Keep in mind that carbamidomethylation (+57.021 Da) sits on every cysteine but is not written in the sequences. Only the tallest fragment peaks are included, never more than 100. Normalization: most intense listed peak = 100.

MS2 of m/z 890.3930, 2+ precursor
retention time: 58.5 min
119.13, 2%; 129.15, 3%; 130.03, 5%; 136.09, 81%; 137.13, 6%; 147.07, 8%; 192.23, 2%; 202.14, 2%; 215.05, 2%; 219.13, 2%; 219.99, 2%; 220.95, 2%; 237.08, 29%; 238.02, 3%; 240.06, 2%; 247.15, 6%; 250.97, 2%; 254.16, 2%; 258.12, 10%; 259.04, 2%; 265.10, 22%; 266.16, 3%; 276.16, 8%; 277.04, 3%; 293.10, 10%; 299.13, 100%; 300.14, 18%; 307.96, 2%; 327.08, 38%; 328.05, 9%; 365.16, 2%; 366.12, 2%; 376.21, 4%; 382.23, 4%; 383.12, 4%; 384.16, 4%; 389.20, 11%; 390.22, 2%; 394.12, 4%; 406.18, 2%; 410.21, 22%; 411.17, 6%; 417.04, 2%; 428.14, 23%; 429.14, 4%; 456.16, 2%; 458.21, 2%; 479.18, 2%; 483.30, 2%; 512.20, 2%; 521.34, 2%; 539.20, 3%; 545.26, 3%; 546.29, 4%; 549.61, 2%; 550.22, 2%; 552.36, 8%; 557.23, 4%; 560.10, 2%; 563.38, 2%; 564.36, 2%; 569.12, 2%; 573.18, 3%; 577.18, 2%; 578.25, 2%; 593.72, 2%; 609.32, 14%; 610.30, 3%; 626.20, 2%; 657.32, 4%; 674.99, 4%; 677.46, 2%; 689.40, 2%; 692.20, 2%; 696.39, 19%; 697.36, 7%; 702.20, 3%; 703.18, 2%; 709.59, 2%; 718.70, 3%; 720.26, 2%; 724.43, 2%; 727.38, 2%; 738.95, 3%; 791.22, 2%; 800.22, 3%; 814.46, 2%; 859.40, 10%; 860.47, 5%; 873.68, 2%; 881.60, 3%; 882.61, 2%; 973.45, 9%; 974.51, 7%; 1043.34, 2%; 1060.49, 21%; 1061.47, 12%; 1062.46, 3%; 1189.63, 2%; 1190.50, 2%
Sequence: YYTYESNYSGYLEK
Match probability: 99%
PTMs: none; Chemical formula: C83H110N16O28; Precursor error: +2.2 ppm; Intensity explained: 52%; Bonds covered: 12 of 13
Marked peaks: 147.07: y1, 276.16: y2, 389.20: y3, 552.36: y4, 609.32: y5, 696.39: y6, 859.40: y7, 973.45: y8, 1060.49: y9, 1189.63: y10, 727.38: y12++, 327.08: b2, 428.14: b3, 129.15: y1-H2O, 130.03: y1-NH3, 258.12: y2-H2O, 410.21: b3-H2O, 573.18: b4-H2O, 702.20: b5-H2O, 299.13: a2, 692.20: a5, 390.22: y3 13C, 429.14: b3 13C, 610.30: y5 13C, 697.36: y6 13C, 703.18: b5-H2O 13C, 860.47: y7 13C, 974.51: y8 13C, 1061.47: y9 13C, 1190.50: y10 13C

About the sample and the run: The study's record names Rhizobium sp. Leaf68 and Sphingomonas sp. Leaf257. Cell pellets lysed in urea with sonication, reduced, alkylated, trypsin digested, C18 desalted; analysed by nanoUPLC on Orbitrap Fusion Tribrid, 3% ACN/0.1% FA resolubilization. Digested with trypsin. Instrument: Orbitrap Fusion (fragmentation by HCD). Expect fragment mass errors of up to 0.5 m/z.